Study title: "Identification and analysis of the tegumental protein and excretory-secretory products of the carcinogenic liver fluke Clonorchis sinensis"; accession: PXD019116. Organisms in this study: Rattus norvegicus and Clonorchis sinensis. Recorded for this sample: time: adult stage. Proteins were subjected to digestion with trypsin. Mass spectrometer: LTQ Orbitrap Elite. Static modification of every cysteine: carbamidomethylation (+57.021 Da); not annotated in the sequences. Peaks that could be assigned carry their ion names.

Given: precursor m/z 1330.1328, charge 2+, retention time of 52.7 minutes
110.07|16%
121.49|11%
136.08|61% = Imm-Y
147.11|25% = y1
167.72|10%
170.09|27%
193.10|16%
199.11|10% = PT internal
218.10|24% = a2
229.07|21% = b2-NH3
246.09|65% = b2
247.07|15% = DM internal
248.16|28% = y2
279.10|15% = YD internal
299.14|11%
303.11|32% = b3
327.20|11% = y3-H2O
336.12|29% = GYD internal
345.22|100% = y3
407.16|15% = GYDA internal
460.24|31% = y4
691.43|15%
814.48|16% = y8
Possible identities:
1. NMGYDALNDTYVDMLEAGIIDPTK (90%)
Molecular formula: C115H179N27O41S2 | Calculated mass: 2658.2193 Da | Explained intensity: 83% | Measured neutral mass: 2658.251 Da